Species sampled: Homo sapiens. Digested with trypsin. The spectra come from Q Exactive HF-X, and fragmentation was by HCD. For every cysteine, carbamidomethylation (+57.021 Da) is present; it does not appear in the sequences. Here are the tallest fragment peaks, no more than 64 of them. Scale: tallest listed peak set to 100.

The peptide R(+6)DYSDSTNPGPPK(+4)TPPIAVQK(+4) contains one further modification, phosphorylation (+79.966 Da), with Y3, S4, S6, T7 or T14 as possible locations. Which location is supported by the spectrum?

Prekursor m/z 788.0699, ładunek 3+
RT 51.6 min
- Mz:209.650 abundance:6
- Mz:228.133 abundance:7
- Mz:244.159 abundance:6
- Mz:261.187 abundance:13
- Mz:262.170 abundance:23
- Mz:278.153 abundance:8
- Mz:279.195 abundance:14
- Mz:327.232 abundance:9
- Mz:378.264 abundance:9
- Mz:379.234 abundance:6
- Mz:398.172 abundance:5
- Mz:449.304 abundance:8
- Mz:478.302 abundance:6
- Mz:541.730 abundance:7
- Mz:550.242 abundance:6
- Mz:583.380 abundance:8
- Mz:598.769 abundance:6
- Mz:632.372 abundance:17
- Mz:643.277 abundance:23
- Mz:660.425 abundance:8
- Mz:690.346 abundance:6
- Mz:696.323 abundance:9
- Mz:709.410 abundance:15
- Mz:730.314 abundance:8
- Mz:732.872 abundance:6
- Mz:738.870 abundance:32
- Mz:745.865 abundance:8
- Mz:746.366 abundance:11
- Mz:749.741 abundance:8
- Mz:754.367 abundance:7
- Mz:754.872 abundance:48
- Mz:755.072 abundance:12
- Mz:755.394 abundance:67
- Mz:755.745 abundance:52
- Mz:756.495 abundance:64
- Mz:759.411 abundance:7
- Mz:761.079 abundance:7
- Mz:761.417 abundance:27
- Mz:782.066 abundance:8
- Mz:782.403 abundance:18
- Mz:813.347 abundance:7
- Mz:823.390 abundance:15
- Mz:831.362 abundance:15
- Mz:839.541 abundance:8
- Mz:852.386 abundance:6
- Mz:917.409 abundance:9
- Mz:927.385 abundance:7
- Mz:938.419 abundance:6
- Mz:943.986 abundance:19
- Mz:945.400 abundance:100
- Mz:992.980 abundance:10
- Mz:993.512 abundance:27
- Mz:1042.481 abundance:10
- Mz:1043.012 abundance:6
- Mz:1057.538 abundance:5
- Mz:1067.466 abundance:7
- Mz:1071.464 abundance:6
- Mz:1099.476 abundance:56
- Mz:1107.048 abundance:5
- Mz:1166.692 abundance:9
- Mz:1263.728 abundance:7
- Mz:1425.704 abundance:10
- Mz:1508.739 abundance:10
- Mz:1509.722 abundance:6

The site of modification is T14; the peptide is R(+6)DYSDSTNPGPPK(+4)T(ph)PPIAVQK(+4). The ion evidence from y11(2+) at 632.372, b8 at 945.400 and b10 at 1099.476 matches a modified T14 and not a modification on T7. When tested against y11(2+) at 632.372, b8 at 945.400 and b10 at 1099.476, the placement at T14 holds and the placement at S6 does not. b5 at 643.277, b8 at 945.400 and b10 at 1099.476 can be matched with the modification on T14, but not with it on S4.

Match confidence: 0.99
Ions assigned:
279.195	y2
378.264	y3
449.304	y4
756.495	y7
1166.692	y10
1263.728	y11
632.372	y11(2+)
709.410	y13(2+)
1043.012	y19(2+)
278.153	b2
643.277	b5
730.314	b6
831.362	b7
945.400	b8
1099.476	b10
550.242	b10(2+)
598.769	b11(2+)
1425.704	b13
852.386	b15(2+)
992.980	b18(2+)
261.187	y2-H2O
262.170	y2-NH3
839.541	y8-H3PO4
583.380	y11-H3PO4(2+)
660.425	y13-H3PO4(2+)
813.347	b7-H2O
927.385	b8-H2O
541.730	b10-NH3(2+)
1508.739	b14-H3PO4
754.872	b14-H3PO4(2+)
943.986	b18-H3PO4(2+)
993.512	b19-H3PO4(2+)
1057.538	b20-H3PO4(2+)
917.409	a8
782.066	prec-H2O(3+)
782.403	prec-NH3(3+)
228.133	int VQ
327.232	int PPK(+4)
379.234	int PPIA
478.302	int PPIAV